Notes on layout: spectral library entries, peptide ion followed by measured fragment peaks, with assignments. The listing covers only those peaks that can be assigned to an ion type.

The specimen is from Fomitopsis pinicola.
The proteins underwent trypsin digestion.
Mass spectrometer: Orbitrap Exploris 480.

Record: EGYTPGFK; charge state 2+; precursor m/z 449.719
(136.076, 999) Y immonium,
(129.102, 534) y1-H2O,
(294.180, 319) y2,
(120.081, 300) F immonium,
(147.113, 295) y1,
(155.082, 218) internal PG,
(351.204, 191) y3,
(237.124, 166) internal YT-CO,
(549.303, 140) y5,
(433.175, 119) b4-H2O,
(130.087, 109) y1-NH3,
(169.061, 103) b2-H2O,
(265.118, 100) internal YT,
(302.150, 97) internal PGF,
(127.086, 62) internal PG-CO,
(712.376, 61) y6,
(332.125, 61) b3-H2O
Assignment confidence: 0.98

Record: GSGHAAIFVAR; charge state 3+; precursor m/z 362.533
(120.081, 999) F immonium,
(175.119, 795) y1,
(345.224, 501) y3,
(492.294, 414) y4,
(246.156, 376) y2,
(481.216, 272) b6,
(594.303, 124) b7,
(158.093, 119) y1-NH3,
(229.129, 97) y2-NH3,
(410.180, 89) b5
Assignment confidence: 0.99

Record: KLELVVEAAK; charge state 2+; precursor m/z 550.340
(129.102, 999) y1-H2O,
(858.492, 271) y8,
(147.113, 217) y1,
(971.577, 193) y9,
(130.086, 110) y1-NH3,
(418.229, 92) y4,
(218.150, 81) y2,
(517.301, 80) y5,
(289.189, 65) y3,
(201.123, 61) y2-NH3,
(729.457, 59) y7
Assignment confidence: 0.99

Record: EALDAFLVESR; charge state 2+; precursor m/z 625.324
(120.081, 999) F immonium,
(603.348, 722) y5,
(936.482, 574) y8,
(821.454, 571) y7,
(173.092, 511) a2,
(490.262, 470) y4,
(175.119, 402) y1,
(201.088, 395) b2,
(262.151, 301) y2,
(183.076, 300) b2-H2O,
(300.154, 300) internal ALD
Assignment confidence: 0.99